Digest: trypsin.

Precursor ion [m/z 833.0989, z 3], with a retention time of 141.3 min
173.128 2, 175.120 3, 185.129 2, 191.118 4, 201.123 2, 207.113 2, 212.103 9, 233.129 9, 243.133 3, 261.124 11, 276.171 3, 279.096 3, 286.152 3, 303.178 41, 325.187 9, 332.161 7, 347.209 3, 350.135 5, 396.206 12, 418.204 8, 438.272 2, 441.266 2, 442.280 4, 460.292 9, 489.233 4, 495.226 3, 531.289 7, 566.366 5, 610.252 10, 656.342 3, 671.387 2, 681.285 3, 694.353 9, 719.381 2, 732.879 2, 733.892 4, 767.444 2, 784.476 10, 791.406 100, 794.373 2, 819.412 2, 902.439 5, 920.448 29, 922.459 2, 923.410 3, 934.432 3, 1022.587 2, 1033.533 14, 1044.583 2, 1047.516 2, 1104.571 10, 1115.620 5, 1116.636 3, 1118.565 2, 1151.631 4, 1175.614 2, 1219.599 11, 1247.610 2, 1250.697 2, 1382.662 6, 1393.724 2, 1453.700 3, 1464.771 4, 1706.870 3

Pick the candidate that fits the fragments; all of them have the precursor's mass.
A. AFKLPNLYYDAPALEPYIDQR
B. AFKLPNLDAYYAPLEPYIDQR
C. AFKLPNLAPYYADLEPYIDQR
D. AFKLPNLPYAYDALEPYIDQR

D = AFKLPNLPYAYDALEPYIDQR. Number of matched b and y ions: 18 for A, 16 for B, 19 for C and 24 for D.

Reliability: 99%
Assigned peaks:
y1+: 175.120
AL internal: 185.129
a2+: 191.118
PN internal: 212.103
PY-CO internal: 233.129
LE internal: 243.133
PY internal: 261.124
FK internal: 276.171
YD internal: 279.096
y2-NH3+: 286.152
y2+: 303.178
LPN internal: 325.187
PYA internal: 332.161
b3+: 347.209
AYD internal: 350.135
y6++: 396.206
y3+: 418.204
LPNL internal: 438.272
b8++: 441.266
b4-H2O+: 442.280
b4+: 460.292
PYID internal: 489.233
PYAY internal: 495.226
y4+: 531.289
PYAYD internal: 610.252
PNLPYA internal: 656.342
b6+: 671.387
PYAYDA internal: 681.285
y5+: 694.353
b13++: 732.879
b7-NH3+: 767.444
b7+: 784.476
y6+: 791.406
y7-H2O+: 902.439
y7+: 920.448
y8+: 1033.533
b9+: 1044.583
y9+: 1104.571
b10+: 1115.620
y10+: 1219.599
y11+: 1382.662
b12+: 1393.724
y12+: 1453.700
b13+: 1464.771
b15+: 1706.870